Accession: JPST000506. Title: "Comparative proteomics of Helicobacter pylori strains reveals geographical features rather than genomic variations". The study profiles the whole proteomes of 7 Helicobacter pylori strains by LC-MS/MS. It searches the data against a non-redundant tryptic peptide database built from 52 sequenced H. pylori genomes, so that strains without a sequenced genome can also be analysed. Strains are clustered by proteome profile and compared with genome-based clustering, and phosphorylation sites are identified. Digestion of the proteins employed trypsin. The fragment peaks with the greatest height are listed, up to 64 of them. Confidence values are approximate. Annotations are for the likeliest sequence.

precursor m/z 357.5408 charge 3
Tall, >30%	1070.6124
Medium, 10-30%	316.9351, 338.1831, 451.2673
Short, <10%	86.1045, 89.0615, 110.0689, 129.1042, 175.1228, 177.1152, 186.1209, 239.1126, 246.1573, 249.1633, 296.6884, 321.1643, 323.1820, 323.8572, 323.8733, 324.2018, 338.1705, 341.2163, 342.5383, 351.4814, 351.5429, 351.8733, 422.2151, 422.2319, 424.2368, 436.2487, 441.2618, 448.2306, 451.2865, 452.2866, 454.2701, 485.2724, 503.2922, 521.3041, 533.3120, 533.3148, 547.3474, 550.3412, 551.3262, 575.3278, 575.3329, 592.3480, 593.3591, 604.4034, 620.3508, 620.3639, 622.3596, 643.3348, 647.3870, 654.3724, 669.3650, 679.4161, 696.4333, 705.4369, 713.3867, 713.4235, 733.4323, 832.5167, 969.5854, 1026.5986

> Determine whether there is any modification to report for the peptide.
Yes, it bears carbamidomethylation on K3.

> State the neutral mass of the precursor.
Subtract 1.00728 from the m/z and multiply the result by 3: 1069.601 Da.

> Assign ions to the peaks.
y2 338.1831 | y3 451.2673 | y4 550.3412 | y5 647.3870 | y5^2 324.2018 | y6 832.5167 | y7^3 323.8572 | b2 239.1126 | b3 424.2368 | b5 620.3508 | b6 733.4323 | y4-NH3 533.3120 | p-H2O^3 351.5429 | p 1070.6124 | Imm-H 110.0689

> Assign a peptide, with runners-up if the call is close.
THK(cam)PVIYR
Confidence in the match: 85%
Close rivals: none close